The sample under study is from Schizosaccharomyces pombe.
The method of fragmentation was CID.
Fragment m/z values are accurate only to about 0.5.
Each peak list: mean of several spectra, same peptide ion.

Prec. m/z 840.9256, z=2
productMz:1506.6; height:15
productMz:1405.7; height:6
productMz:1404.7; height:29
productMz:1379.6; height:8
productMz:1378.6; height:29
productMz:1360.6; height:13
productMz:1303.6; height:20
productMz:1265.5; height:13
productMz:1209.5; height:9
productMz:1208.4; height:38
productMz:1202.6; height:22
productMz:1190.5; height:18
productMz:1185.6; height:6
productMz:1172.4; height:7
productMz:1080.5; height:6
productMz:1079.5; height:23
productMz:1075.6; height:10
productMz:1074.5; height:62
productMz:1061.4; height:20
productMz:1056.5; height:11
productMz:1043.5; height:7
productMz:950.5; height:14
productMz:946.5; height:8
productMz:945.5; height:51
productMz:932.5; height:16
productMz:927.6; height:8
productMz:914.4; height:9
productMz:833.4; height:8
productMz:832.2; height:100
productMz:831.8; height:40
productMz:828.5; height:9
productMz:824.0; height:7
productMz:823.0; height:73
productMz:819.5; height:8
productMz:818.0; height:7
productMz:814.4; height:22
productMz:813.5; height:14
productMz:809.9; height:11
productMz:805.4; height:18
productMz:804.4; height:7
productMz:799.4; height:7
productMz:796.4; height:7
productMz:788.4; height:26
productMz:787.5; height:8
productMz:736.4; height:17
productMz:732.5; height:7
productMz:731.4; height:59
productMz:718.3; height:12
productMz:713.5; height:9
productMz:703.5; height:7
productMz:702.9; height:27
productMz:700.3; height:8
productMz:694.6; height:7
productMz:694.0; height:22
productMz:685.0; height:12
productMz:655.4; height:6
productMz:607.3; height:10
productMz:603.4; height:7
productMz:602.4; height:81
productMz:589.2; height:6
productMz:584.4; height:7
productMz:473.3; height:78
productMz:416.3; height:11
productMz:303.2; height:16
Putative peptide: YITTQELTEEGIQR
ID confidence: secure
Mods: none
Molecular formula: C72H117N19O27
Theoretical neutral mass: 1679.8366 Da
Matched intensity: 73%
Organism: Schizosaccharomyces pombe
Residues the ladder does not order: Y1-I2, L7-T8
Labelled peaks: 303.2 [y2]; 416.3 [y3]; 473.3 [y4]; 602.4 [y5]; 731.4 [y6]; 945.5 [y8]; 1074.5 [y9]; 1202.6 [y10]; 1303.6 [y11]; 1404.7 [y12]; 702.9 [y12^2]; 607.3 [b5]; 736.4 [b6]; 950.5 [b8]; 1079.5 [b9]; 1208.4 [b10]; 1265.5 [b11]; 1378.6 [b12]; 1506.6 [b13]; 584.4 [y5-18]; 814.4 [y7-18]; 927.6 [y8-18]; 1056.5 [y9-18]; 1185.6 [y10-17]; 694.0 [y12-18^2]; 589.2 [b5-18]; 718.3 [b6-18]; 932.5 [b8-18]; 1190.5 [b10-18]; 1360.6 [b12-18]; 832.2 [prec-18^2]; 603.4 [y5 13C]; 732.5 [y6 13C]; 946.5 [y8 13C]; 1075.6 [y9 13C]; 1080.5 [b9 13C]; 1209.5 [b10 13C]; 1379.6 [b12 13C]; 1405.7 [y12 13C]